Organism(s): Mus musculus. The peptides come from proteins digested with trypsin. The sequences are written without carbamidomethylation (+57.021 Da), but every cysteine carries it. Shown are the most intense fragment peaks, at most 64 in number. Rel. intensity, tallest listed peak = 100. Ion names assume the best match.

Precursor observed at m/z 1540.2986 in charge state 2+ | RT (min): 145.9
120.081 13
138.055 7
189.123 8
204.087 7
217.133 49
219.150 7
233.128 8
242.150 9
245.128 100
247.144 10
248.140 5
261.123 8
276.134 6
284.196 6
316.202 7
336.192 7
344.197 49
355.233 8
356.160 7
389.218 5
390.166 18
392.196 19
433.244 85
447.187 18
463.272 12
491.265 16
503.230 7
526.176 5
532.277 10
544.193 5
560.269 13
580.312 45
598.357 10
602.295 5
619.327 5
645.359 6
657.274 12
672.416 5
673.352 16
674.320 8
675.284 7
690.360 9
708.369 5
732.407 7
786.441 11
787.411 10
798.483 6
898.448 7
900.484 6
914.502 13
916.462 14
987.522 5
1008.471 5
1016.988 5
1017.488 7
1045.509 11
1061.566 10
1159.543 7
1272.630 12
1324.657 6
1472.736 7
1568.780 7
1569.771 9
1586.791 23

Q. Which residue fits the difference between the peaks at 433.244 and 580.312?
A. Gap of 147.068 observed, consistent with residue mass 147.068 for phenylalanine (F).

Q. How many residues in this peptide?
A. 27 residues in total.

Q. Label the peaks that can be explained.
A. y4 = 433.244, int(PFV) = 344.197, y5 = 580.312, b14 = 1586.791, int(FPF) = 392.196, int(PYE) = 390.166, int(PYEG) = 447.187, int(FPFV) = 491.265, int(PYEGLL) = 673.352, b8 = 916.462, int(PYEGL) = 560.269, imm(F) = 120.081, b6-H2O = 657.274, b11 = 1272.630, b9 = 1045.509, b14-NH3 = 1569.771, int(LLQ) = 355.233, y2 = 189.123, b14-H2O = 1568.780, b18++ iso1 = 1017.488, b8-H2O = 898.448, y3 = 336.192, b13 = 1472.736, b6 = 675.284, b10 = 1159.543, int(GLL) = 284.196, b5-H2O = 544.193, b18-NH3++ = 1008.471, y6 = 708.369, b18++ = 1016.988, int(LQF) = 389.218

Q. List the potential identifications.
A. EEDTSLKLENLSLNPYEGLLLQFPFVA (near certain, 99%)

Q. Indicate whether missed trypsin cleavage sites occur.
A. 1 missed, following K7.